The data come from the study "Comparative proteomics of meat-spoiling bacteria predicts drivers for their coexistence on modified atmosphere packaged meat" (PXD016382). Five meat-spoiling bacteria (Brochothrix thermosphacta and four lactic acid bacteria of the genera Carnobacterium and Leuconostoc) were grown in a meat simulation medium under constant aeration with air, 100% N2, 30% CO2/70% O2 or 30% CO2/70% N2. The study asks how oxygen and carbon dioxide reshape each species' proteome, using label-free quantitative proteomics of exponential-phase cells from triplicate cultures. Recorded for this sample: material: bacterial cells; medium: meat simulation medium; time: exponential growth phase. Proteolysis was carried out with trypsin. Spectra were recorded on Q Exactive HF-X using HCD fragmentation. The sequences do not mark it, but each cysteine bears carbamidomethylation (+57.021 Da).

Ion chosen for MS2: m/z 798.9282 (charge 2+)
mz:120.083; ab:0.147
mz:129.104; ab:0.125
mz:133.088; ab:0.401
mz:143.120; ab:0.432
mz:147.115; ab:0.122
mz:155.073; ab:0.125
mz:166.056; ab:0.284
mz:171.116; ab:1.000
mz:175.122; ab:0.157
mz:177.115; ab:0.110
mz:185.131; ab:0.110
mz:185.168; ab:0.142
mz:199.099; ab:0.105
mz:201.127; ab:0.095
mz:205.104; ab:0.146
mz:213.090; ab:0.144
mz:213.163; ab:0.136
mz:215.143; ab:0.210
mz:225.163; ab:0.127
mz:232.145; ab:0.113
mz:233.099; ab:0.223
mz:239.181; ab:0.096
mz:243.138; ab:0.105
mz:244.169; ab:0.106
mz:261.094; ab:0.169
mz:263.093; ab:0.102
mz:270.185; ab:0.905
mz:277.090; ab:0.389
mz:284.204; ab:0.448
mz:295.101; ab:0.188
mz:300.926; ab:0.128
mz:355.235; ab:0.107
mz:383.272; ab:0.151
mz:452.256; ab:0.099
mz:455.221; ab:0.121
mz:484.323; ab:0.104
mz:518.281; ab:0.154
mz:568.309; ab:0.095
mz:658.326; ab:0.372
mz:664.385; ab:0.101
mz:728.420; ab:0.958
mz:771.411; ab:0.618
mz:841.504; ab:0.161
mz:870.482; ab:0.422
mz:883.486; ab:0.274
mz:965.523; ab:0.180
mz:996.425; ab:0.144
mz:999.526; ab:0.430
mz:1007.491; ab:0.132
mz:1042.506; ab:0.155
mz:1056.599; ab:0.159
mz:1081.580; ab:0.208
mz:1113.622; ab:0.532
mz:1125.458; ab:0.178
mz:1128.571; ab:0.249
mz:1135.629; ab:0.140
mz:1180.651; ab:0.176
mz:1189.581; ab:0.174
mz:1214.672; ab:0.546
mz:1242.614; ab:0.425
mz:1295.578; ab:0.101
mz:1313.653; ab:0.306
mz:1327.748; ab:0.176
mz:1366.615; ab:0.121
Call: AVLANEEVIN[Ammonia-loss]GLSER
Confidence in the match: 0.70
What each peak is:
* 143.120 = a2
* 171.116 = b2
* 175.122 = y1
* 284.204 = b3
* 355.235 = b4
* 452.256 = b5-17
* 658.326 = y6
* 771.411 = y7
* 870.482 = y8
* 999.526 = y9
* 1128.571 = y10
* 1242.614 = y11
* 1313.653 = y12